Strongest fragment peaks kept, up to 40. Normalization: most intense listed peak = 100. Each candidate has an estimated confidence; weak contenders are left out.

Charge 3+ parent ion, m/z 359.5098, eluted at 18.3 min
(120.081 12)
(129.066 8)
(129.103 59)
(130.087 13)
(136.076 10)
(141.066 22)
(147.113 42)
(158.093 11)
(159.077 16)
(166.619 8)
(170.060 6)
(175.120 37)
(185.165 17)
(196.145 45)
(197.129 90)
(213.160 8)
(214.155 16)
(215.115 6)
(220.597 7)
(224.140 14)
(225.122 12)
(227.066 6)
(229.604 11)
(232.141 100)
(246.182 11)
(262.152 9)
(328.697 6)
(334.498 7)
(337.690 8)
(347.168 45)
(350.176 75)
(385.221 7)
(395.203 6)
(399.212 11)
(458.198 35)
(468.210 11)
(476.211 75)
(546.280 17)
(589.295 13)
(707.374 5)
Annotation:
ion	m/z
y(1)+ +R	175.120
y(2)+ +S	262.152
y(3)+ +H	399.212
y(4)+ +F	546.280
y(5)++ +K	337.690
y(6)++ +D	395.203
y(1)-NH3+	158.093
a(2)+	159.077
imm(F)	120.081
Top hit: GETDKFHSR 85% / GTEDKFHSR 5%
These differ by one swap of neighbours.
PTMs: none
Theoretical neutral mass: 1075.5047 Da
Mass error: +2.7 ppm
Intensity explained: 14%
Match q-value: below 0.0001
Protein: ATP-dependent (S)-NAD(P)H-hydrate dehydratase (A0A8R1WHT8)
Location: 223-231

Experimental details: Sample: Bombyx mori. Sample details: material: whole animal; time: pupa, day 3 post-pupation; stage: pupa. The protein sample was treated with trypsin for digestion. Spectra were acquired by HCD fragmentation; the instrument was Orbitrap Exploris 480.